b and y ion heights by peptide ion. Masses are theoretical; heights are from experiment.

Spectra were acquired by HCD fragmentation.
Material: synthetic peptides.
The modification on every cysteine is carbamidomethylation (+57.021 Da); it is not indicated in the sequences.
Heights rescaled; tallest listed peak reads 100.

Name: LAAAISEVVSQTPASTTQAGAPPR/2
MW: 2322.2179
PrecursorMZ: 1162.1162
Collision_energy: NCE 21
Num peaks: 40
175.119 1 y1
256.166 1 b3
272.172 2 y2
327.203 4 b4
369.224 97 y3
497.283 12 y5
527.319 1 b6
568.320 8 y6
656.361 5 b7
696.379 3 y7
755.430 17 b8
797.426 6 y8
834.439 1 y17(2+)
854.498 24 b9
898.474 5 y9
941.530 6 b10
985.506 7 y10
999.019 1 y20(2+)
1034.537 1 y21(2+)
1056.543 1 y11
1069.589 11 b11
1070.056 1 y22(2+)
1153.596 100 y12
1170.636 34 b12
1254.644 31 y13
1267.689 1 b13
1338.726 2 b14
1382.702 8 y14
1425.758 1 b15
1469.734 21 y15
1526.806 1 b16
1568.803 9 y16
1627.854 1 b17
1667.871 2 y17
1755.912 1 b18
1796.914 1 y18
1826.949 2 b19
1883.946 3 y19
1883.971 3 b20
1955.008 10 b21

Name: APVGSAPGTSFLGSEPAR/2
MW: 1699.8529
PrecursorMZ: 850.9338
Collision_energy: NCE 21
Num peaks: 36
169.097 7 b2
175.119 3 y1
268.166 9 b3
325.187 7 b4
343.209 13 y3
412.219 15 b5
472.251 3 y4
483.256 85 b6
559.283 2 y5
580.309 2 b7
609.809 16 y12(2+)
616.305 10 y6
637.330 2 b8
645.328 6 y13(2+)
688.844 1 y14(2+)
717.355 9 y15(2+)
729.389 4 y7
738.378 5 b9
766.889 9 y16(2+)
815.415 19 y17(2+)
825.410 3 b10
876.457 4 y8
963.489 7 y9
972.479 2 b11
1064.537 2 y10
1085.563 5 b12
1121.559 3 y11
1142.584 2 b13
1218.611 100 y12
1229.616 2 b14
1289.648 10 y13
1358.659 6 b15
1376.680 5 y14
1433.702 13 y15
1526.749 1 b17
1532.770 5 y16

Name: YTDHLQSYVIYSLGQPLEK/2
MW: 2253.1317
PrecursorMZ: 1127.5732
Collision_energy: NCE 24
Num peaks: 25
486.292 100 y4
517.204 26 b4
630.288 65 b5
671.372 25 y6
758.347 47 b6
784.456 22 y7
845.379 28 b7
871.488 35 y8
938.004 26 y16(2+)
995.518 16 y17(2+)
1008.442 27 b8
1034.552 54 y9
1046.042 15 y18(2+)
1107.510 54 b9
1147.636 46 y10
1220.595 58 b10
1246.704 41 y11
1383.658 38 b11
1409.767 24 y12
1470.690 16 b12
1496.800 44 y13
1624.858 38 y14
1640.796 20 b14
1737.942 15 y15
1768.854 67 b15

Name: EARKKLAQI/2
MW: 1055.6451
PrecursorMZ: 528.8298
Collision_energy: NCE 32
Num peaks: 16
132.102 4 y1
201.087 2 b2
260.160 14 y2
331.198 7 y3
357.188 7 b3
363.735 5 b6(2+)
399.253 23 b7(2+)
463.283 100 b8(2+)
464.309 26 y8(2+)
485.283 7 b4
572.377 3 y5
613.378 22 b5
700.472 4 y6
726.462 30 b6
797.499 48 b7
925.558 6 b8

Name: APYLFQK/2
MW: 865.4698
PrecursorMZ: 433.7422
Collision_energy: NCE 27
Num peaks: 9
147.113 22 y1
169.097 16 b2
275.171 5 y2
332.160 5 b3
398.224 100 y6(2+)
422.240 12 y3
535.324 17 y4
698.387 40 y5
795.440 10 y6

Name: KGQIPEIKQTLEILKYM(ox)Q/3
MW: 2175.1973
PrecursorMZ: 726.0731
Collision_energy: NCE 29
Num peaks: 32
147.076 48 y1
186.124 9 b2
294.112 28 y2
314.182 15 b3
427.266 100 b4
457.175 26 y3
511.803 25 b9(2+)
524.319 3 b5
562.327 24 b10(2+)
585.270 46 y4
618.869 14 b11(2+)
653.362 38 b6
683.390 24 b12(2+)
698.354 54 y5
705.887 11 y11(2+)
739.932 22 b13(2+)
762.429 8 y12(2+)
766.446 57 b7
796.475 14 b14(2+)
811.438 48 y6
860.522 7 b15(2+)
875.476 55 y14(2+)
894.541 36 b8
932.018 6 y15(2+)
940.481 54 y7
942.054 8 b16(2+)
1015.571 9 b17(2+)
1022.599 6 b9
1024.558 14 y17(2+)
1053.565 24 y8
1154.613 22 y9
1282.671 4 y10

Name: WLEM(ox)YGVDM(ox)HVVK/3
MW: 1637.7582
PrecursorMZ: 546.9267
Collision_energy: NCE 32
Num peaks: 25
147.113 99 y1
173.128 100 y3(2+)
241.658 4 y4(2+)
246.181 63 y2
300.171 38 b2
315.176 24 y5(2+)
345.250 25 y3
372.689 20 y6(2+)
422.223 15 y7(2+)
429.213 15 b3
450.734 25 y8(2+)
482.309 31 y4
532.266 40 y9(2+)
576.249 22 b4
605.783 30 y10(2+)
647.765 2 b10(2+)
670.305 20 y11(2+)
726.847 22 y12(2+)
739.312 5 b5
744.371 93 y6
796.333 5 b6
843.439 23 y7
900.461 55 y8
1063.524 36 y9
1210.559 5 y10

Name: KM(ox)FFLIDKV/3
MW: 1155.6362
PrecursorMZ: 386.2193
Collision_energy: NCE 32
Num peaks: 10
118.086 24 y1
246.181 84 y2
276.138 19 b2
342.183 19 b5(2+)
361.208 100 y3
423.206 49 b3
474.292 63 y4
570.274 51 b4
587.376 15 y5
683.359 16 b5

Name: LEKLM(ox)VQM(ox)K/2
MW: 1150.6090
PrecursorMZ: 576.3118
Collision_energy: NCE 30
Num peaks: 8
147.113 40 y1
243.134 15 b2
294.148 14 y2
455.248 100 y7(2+)
484.313 11 b4
668.311 26 y5
781.395 39 y6
909.490 12 y7

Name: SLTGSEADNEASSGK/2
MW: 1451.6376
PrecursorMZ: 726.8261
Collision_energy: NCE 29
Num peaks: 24
147.113 13 y1
201.123 95 b2
204.134 23 y2
291.166 24 y3
302.171 36 b3
359.193 9 b4
378.198 41 y4
449.235 25 y5
504.217 5 y10(2+)
547.733 11 y11(2+)
575.267 8 b6
576.244 7 y12(2+)
578.278 13 y6
626.768 90 y13(2+)
646.304 8 b7
683.310 6 y14(2+)
692.321 35 y7
807.348 67 y8
878.385 100 y9
1004.417 10 b10
1007.428 63 y10
1094.460 46 y11
1151.481 96 y12
1252.529 74 y13

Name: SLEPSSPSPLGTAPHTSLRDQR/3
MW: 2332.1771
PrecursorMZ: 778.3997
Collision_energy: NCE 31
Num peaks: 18
175.119 5 y1
201.123 43 b2
303.178 47 y2
330.166 10 b3
418.204 2 y3
555.294 5 y9(2+)
590.813 2 y10(2+)
641.337 3 y11(2+)
669.847 16 y12(2+)
726.389 7 y13(2+)
774.916 44 y14(2+)
818.432 13 y15(2+)
866.958 100 y16(2+)
910.474 26 y17(2+)
953.990 29 y18(2+)
1002.516 100 y19(2+)
1067.038 6 y20(2+)
1109.581 2 y9

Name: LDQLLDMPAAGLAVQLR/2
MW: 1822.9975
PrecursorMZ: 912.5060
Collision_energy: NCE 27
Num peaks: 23
175.119 3 y1
229.118 4 b2
288.203 3 y2
357.177 33 b3
416.262 6 y3
470.261 23 b4
498.303 2 y10(2+)
515.330 4 y4
563.824 1 y11(2+)
583.345 9 b5
586.367 5 y5
698.372 14 b6
756.473 9 y7
798.451 1 y15(2+)
827.510 4 y8
829.412 11 b7
898.547 5 y9
995.600 100 y10
1068.539 2 b10
1126.640 22 y11
1241.667 38 y12
1354.751 17 y13
1467.835 4 y14

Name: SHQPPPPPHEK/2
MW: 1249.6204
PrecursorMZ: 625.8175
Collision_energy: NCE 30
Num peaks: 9
147.113 7 y1
225.098 83 b2
353.157 74 b3
401.216 6 y7(2+)
449.743 5 y8(2+)
607.320 6 y5
704.373 53 y6
801.425 31 y7
898.478 100 y8

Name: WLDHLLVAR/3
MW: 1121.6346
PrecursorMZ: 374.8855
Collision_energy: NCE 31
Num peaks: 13
173.116 1 y3(2+)
175.119 31 y1
246.156 23 y2
345.224 54 y3
354.729 25 y6(2+)
412.243 9 y7(2+)
458.309 100 y4
468.785 5 y8(2+)
552.257 2 b4
571.393 62 y5
665.341 1 b5
708.452 9 y6
823.478 4 y7